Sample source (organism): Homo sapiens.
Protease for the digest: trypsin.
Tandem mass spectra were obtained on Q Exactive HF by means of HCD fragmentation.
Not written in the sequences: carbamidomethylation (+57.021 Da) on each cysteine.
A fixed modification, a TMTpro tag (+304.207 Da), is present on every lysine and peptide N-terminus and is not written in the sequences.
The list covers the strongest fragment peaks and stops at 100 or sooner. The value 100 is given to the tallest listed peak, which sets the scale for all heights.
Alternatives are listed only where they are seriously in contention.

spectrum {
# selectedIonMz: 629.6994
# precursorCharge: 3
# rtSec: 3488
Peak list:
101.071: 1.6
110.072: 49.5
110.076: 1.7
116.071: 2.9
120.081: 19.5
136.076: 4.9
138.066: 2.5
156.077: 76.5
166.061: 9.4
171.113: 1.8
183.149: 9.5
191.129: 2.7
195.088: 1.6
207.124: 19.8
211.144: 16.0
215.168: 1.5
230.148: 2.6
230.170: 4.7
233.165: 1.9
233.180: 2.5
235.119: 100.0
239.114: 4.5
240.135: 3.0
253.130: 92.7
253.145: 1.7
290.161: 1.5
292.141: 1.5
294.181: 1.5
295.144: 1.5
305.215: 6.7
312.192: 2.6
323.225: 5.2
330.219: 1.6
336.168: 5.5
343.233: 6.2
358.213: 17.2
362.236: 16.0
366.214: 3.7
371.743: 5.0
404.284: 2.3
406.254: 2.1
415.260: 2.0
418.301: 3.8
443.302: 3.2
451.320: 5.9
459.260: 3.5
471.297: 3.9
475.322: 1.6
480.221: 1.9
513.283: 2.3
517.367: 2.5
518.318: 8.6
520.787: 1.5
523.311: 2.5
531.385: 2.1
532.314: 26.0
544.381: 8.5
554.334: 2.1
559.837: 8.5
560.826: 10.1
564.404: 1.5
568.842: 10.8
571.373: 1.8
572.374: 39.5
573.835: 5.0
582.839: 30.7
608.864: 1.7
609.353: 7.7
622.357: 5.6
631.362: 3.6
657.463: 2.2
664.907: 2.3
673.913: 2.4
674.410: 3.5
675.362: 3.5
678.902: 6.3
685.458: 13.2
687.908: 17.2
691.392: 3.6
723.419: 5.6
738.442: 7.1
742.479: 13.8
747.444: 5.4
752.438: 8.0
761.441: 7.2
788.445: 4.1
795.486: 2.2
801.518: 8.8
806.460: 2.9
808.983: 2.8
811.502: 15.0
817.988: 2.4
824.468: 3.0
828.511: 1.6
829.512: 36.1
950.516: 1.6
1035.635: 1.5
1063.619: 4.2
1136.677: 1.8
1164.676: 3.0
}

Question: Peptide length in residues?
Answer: 15 residues in total.

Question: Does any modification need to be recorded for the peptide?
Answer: Nope.

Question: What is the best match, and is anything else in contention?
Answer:
#1 GPILGSPHTPLFLPH, 99%

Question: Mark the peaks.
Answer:
- 110.072: imm H
- 120.081: imm F
- 138.066: y1-18
- 156.077: y1
- 171.113: internal LG
- 183.149: internal PI-28
- 211.144: internal PI
- 235.119: y2-18
- 239.114: internal HT
- 253.130: y2
- 294.181: internal TPL-18
- 305.215: tag ion
- 312.192: internal TPL
- 336.168: internal PHT
- 358.213: internal PLF
- 362.236: b1
- 366.214: y3
- 459.260: internal TPLF
- 471.297: internal PLFL
- 513.283: y4
- 520.787: y9-18^2
- 523.311: b8-18^2
- 532.314: b8^2
- 544.381: a3
- 572.374: b3
- 573.835: b9-18^2
- 582.839: b9^2
- 622.357: b10-18^2
- 631.362: b10^2
- 657.463: a4
- 678.902: b11-18^2
- 685.458: b4
- 687.908: b11^2
- 723.419: y6
- 742.479: b5
- 752.438: b12-18^2
- 761.441: b12^2
- 801.518: a6
- 806.460: y7-18
- 808.983: b13-18^2
- 811.502: b6-18
- 817.988: b13^2
- 824.468: y7
- 829.512: b6
- 1035.635: a8
- 1063.619: b8
- 1136.677: a9
- 1164.676: b9